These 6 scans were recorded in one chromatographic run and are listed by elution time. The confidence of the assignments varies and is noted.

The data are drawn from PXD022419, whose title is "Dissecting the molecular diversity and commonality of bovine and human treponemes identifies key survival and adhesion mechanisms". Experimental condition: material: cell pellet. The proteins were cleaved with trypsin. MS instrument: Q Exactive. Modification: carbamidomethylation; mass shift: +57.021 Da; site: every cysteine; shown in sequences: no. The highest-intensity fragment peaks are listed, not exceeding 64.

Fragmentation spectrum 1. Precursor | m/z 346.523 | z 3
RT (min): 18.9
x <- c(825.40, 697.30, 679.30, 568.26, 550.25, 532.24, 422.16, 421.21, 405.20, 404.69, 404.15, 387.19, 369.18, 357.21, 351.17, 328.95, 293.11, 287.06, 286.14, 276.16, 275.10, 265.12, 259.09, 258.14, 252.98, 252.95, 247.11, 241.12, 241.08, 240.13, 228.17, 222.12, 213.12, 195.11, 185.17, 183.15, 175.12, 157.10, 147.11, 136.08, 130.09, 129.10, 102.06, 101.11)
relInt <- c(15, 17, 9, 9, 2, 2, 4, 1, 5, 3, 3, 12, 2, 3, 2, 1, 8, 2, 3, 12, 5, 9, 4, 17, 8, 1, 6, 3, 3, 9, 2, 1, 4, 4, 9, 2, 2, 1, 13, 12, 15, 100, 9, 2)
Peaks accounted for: 147.11 = y1; 276.16 = y2; 405.20 = y3; 568.26 = y4; 697.30 = y5; 825.40 = y6; 129.10 = y1-H2O; 130.09 = y1-NH3; 258.14 = y2-H2O; 387.19 = y3-H2O; 550.25 = y4-H2O; 679.30 = y5-H2O; 404.69 = y6-NH3²⁺; 185.17 = a2; 228.17 = internal VK; 241.08 = internal EE-H2O; 259.09 = internal EE; 265.12 = internal EY-CO; 275.10 = internal EY-H2O; 293.11 = internal EY; 357.21 = internal VKE; 404.15 = internal EYE-H2O; 421.21 = internal KEY; 422.16 = internal EYE; 101.11 = immonium K; 102.06 = immonium E; 136.08 = immonium Y
Proposed sequence: LVKEYEEK (99%)
PTMs: none | Calculated monoisotopic mass: 1036.5441 Da | Precursor neutral mass: 1036.547 Da

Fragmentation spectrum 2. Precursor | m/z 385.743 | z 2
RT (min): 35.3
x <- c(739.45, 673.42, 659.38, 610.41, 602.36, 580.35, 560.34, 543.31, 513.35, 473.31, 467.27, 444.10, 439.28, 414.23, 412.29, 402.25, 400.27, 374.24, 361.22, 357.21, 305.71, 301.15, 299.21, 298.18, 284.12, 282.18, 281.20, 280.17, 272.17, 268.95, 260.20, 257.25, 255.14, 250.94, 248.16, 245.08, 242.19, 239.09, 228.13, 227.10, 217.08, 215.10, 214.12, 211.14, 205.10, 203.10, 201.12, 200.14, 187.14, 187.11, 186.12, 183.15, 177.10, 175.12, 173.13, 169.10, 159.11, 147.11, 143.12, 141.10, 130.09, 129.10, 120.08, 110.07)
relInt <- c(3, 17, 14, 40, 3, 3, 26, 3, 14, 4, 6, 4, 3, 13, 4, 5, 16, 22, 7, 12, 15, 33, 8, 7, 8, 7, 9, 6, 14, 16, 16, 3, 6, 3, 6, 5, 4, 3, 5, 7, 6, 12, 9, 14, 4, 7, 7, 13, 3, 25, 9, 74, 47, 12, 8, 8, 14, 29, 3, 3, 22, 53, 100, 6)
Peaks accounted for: 147.11 = y1; 260.20 = y2; 374.24 = y3; 473.31 = y4; 560.34 = y5; 673.42 = y6; 211.14 = b2; 298.18 = b3; 129.10 = y1-H2O; 130.09 = y1-NH3; 242.19 = y2-H2O; 357.21 = y3-NH3; 543.31 = y5-NH3; 280.17 = b3-H2O; 183.15 = a2; 301.15 = internal SVN; 414.23 = internal LSVN
Proposed sequence: PLSVNLK (90%)
PTMs: none | Calculated monoisotopic mass: 769.4698 Da | Precursor neutral mass: 769.471 Da

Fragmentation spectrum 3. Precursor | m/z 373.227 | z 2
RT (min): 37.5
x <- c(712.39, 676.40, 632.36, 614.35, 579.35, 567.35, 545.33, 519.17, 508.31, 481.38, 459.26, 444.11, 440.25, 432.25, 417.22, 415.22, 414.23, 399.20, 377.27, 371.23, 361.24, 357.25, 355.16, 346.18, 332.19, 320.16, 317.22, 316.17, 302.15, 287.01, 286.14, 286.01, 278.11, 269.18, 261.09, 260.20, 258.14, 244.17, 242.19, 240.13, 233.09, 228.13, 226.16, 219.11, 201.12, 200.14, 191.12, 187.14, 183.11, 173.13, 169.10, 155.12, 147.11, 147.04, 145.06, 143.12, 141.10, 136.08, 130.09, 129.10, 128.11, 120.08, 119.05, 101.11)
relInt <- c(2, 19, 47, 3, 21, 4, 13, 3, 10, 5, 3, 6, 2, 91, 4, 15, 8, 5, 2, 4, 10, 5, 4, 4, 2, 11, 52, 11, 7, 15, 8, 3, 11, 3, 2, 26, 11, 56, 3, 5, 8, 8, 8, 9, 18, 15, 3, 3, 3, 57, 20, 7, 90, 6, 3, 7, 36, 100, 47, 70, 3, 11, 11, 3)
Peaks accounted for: 147.11 = y1; 260.20 = y2; 317.22 = y3; 432.25 = y4; 545.33 = y5; 201.12 = b2; 129.10 = y1-H2O; 130.09 = y1-NH3; 242.19 = y2-H2O; 414.23 = y4-H2O; 183.11 = b2-H2O; 173.13 = a2; 286.14 = internal LDG; 101.11 = immonium K
Proposed sequence: SILDGIK (85%); else ISLDGIK (5%)
PTMs: none | Calculated monoisotopic mass: 744.4382 Da | Precursor neutral mass: 744.439 Da

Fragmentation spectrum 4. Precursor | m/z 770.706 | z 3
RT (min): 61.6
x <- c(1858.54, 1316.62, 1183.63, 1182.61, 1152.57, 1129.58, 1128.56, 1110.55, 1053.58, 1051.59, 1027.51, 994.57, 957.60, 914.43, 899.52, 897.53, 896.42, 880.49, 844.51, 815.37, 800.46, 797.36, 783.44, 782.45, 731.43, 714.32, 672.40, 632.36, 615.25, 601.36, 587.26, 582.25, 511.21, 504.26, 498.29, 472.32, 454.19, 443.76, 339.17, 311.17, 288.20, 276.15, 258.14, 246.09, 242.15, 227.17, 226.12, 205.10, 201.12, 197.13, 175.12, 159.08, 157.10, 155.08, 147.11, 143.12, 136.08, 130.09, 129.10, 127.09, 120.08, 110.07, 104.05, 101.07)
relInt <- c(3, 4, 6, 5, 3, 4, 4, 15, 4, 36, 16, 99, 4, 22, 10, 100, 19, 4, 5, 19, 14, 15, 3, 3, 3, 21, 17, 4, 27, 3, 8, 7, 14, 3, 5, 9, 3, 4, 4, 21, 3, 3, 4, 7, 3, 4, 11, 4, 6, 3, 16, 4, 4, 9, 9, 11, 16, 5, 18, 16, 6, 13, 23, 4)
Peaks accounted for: no ion series assigned
Proposed sequence: none found
Precursor neutral mass: 2309.096 Da
A peptide near this m/z would explain some peaks: DAYGAHVTVITMGPPQAEAILR (3+), giving 175.12 = y1; 288.20 = y2; 472.32 = y4; 601.36 = y5; 615.25 = b6; 672.40 = y6; 714.32 = b7; 815.37 = b8; 914.43 = b9; 994.57 = y9; 1027.51 = b10; 1051.59 = y10; 1128.56 = b11; 1316.62 = b13

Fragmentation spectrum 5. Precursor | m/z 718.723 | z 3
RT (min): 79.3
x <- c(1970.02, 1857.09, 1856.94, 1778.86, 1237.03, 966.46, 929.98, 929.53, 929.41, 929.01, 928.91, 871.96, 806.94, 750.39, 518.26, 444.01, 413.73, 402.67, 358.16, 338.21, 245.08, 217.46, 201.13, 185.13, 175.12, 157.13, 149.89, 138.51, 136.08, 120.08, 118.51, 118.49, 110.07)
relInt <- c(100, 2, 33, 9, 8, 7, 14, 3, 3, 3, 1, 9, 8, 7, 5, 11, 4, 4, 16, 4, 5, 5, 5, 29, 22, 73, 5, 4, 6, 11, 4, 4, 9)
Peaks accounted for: 175.12 = y1; 750.39 = y12²⁺; 806.94 = y13²⁺; 1856.94 = y15; 1970.02 = y16; 185.13 = b2; 157.13 = a2; 245.08 = internal DE; 358.16 = internal IDE
Proposed sequence: AIIDELIQQITNNELRDR (85%)
PTMs: none | Calculated monoisotopic mass: 2153.1440 Da | Precursor neutral mass: 2153.147 Da

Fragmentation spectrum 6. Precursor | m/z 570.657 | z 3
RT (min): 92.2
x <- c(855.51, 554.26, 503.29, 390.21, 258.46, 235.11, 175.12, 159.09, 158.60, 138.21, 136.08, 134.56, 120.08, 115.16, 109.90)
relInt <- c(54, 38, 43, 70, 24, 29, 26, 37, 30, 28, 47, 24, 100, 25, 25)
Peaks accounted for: no ion series assigned
Proposed sequence: not identified
Precursor neutral mass: 1708.949 Da